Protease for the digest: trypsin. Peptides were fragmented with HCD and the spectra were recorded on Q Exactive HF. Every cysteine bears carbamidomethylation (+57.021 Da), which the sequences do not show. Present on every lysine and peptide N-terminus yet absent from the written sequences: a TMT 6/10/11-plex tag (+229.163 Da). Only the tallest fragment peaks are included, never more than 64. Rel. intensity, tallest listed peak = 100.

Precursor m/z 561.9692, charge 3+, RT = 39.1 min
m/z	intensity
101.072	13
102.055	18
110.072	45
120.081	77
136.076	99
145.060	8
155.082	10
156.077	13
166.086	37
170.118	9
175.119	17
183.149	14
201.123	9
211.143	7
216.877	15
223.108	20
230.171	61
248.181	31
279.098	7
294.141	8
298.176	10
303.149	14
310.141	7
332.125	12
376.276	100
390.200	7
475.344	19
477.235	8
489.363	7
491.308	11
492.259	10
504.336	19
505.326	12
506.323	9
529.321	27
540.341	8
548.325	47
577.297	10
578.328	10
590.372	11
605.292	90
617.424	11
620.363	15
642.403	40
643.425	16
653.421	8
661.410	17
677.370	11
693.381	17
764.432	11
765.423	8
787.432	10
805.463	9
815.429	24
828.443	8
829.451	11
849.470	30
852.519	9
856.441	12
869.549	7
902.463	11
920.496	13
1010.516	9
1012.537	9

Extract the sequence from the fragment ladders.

The precursor, m/z 561.9692 with charge state 3+, has neutral mass 1682.886 Da.

The y-ion series, read from the C-terminus, with a start of 19.018 (water plus a proton):
y1 376.276: +357.258 = K(+229.16)
y2 491.308: +115.032 = D
y3 548.325: +57.017 = G
y4 677.370: +129.045 = E
From the last y ion to the intact peptide (MH+): 1006.52 = a gap that this step does not resolve

Start at 1.007 (a proton) and follow the b series from the N-terminus:
b(n) 529.321: +528.314 = a gap, perhaps L/I + W, after taking off the terminal +229.16
b(n) 642.403: +113.082 = L/I
b(n) 805.463: +163.060 = Y
b(n) 920.496: +115.033 = D

Given the precursor mass, the b ion at 920.496 and the y ion at 677.370 break bonds that are 87.03 apart: S

Together the steps give [528.314 Da]LYDSEGDK, with each open stretch written as its mass. L is written for L/I.

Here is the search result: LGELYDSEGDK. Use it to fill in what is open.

528.314: (tmt)-LGE, 528.311 by calculation
Whole peptide: calculated 1682.877 Da, measured 1682.886.

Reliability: firm, 99%
Explained peaks: imm E 102.055, imm Y 136.076, whole tag 230.171, y1 376.276, y2 491.308, b3 529.321, y3 548.325, b4 642.403, y4 677.370, b5 805.463, b6 920.496